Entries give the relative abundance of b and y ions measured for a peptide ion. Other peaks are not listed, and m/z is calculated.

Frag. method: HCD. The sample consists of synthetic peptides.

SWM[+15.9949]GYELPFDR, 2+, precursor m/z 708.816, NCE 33
175.119 43 y1+
274.119 27 b2+
290.146 3 y2+
421.154 9 b3+
437.214 4 y3+
478.175 3 b4+
534.267 70 y4+
641.239 2 b5+
647.351 35 y5+
770.281 2 b6+
776.394 41 y6+
939.457 30 y7+
996.479 100 y8+
1143.514 22 y9+

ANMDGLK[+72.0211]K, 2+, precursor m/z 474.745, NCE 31
147.113 34 y1+
186.087 100 b2+
259.171 1 y4++
316.684 1 y5++
317.128 4 b3+
347.229 46 y2+
382.205 4 y6++
401.692 1 b7++
432.155 3 b4+
439.226 2 y7++
460.313 7 y3+
489.176 1 b5+
517.334 73 y4+
602.260 1 b6+
632.361 82 y5+
763.402 67 y6+
877.445 7 y7+

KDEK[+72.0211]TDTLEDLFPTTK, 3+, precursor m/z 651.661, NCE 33
147.113 5 y1+
223.634 1 y4++
244.129 4 b2+
248.160 16 y2+
287.148 1 b4++
297.168 1 y5++
337.671 1 b5++
349.208 9 y3+
373.172 4 b3+
395.185 2 b6++
445.709 17 b7++
446.261 100 y4+
502.251 1 b8++
573.288 11 b4+
593.329 40 y5+
624.286 1 b10++
674.336 10 b5+
706.413 16 y6+
789.362 22 b6+
821.440 40 y7+
890.410 41 b7+
950.483 36 y8+
1003.494 17 b8+
1063.567 5 y9+
1132.537 3 b9+
1164.615 1 y10+
1247.564 20 b10+
1360.648 3 b11+

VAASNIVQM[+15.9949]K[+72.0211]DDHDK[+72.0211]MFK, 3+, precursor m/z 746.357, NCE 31
147.113 24 y1+
171.113 100 b2+
242.150 28 b3+
294.181 15 y2+
425.222 6 y3+
443.225 4 b5+
556.309 15 b6+
625.338 6 y4+
654.300 1 y9++
655.377 4 b7+
727.818 12 y10++
740.365 1 y5+
783.436 5 b8+
791.847 10 y11++
841.382 26 y12++
877.424 7 y6+
897.924 5 y13++
954.945 11 y14++
992.451 1 y7+
998.461 11 y15++
1033.980 2 y16++
1107.478 3 y8+
1307.594 9 y9+
1454.629 13 y10+
1582.688 1 y11+
1681.756 1 y12+

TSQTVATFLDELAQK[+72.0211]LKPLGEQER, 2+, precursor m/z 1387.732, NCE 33
175.119 28 y1+
189.087 5 b2+
304.162 10 y2+
317.146 12 b3+
418.193 11 b4+
432.220 10 y3+
618.284 16 y5+
828.421 100 y7+
956.516 29 y8+
1069.600 18 y9+
1269.716 8 y10+
1397.775 11 y11+
1468.812 11 y12+
1581.896 10 y13+

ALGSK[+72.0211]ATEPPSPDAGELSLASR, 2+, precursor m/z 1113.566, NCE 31
175.119 3 y1+
185.128 2 b2+
242.150 3 b3+
262.151 6 y2+
329.182 2 b4+
333.188 2 y3+
446.272 2 y4+
529.298 9 b5+
533.304 5 y5+
558.288 2 y11++
600.335 10 b6+
646.388 3 y6+
698.857 29 y14++
701.383 9 b7+
726.354 1 b15++
775.431 1 y7+
830.425 13 b8+
832.452 6 y8+
903.489 11 y9+
927.478 3 b9+
1078.047 1 y21++
1111.563 1 b11+
1115.569 10 y11+
1202.601 6 y12+
1299.654 9 y13+
1323.643 1 b13+
1396.707 100 y14+
1525.749 3 y15+
1580.744 1 b16+
1626.797 5 y16+
1697.834 5 y17+
1897.950 1 y18+

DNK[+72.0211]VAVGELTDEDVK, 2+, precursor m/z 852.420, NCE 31
147.113 10 y1+
246.181 11 y2+
361.208 11 y3+
410.208 1 y7++
430.193 100 b3+
490.251 6 y4+
529.262 15 b4+
600.299 14 b5+
605.278 5 y5+
607.799 2 b11++
699.367 4 b6+
706.325 9 y6+
729.833 1 b13++
737.885 4 y13++
756.389 3 b7+
819.409 8 y7+
885.431 1 b8+
1005.474 55 y9+
1104.542 21 y10+
1175.579 49 y11+
1274.647 21 y12+

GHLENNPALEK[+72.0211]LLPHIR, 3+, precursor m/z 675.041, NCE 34
175.119 15 y1+
195.088 29 b2+
213.135 3 y3++
219.111 1 b4++
261.661 14 y4++
288.203 7 y2+
308.172 10 b3+
318.203 2 y5++
333.154 8 b6++
374.745 1 y6++
381.680 9 b7++
417.199 5 b8++
425.262 8 y3+
437.214 4 b4+
473.741 2 b9++
474.803 2 y7++
522.315 100 y4+
538.262 1 b10++
539.324 1 y8++
551.257 4 b5+
595.866 1 y9++
635.399 37 y5+
638.320 4 b11++
665.300 60 b6+
679.911 3 y11++
748.483 40 y6+
762.353 2 b7+
833.390 19 b8+
946.474 10 b9+
948.599 28 y7+
1075.517 18 b10+
1077.641 36 y8+
1190.726 27 y9+
1261.763 4 y10+
1275.633 8 b11+
1358.815 5 y11+
1388.717 4 b12+
1501.801 1 b13+

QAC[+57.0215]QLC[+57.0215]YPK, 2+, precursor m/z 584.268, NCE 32
147.113 27 y1+
200.103 13 b2+
244.166 100 y2+
284.133 1 y4++
360.134 7 b3+
407.229 31 y3+
484.720 1 y7++
520.239 8 y8++
567.260 42 y4+
601.276 3 b5+
680.344 32 y5+
808.402 15 y6+
968.433 14 y7+
1021.423 2 b8+
1039.470 3 y8+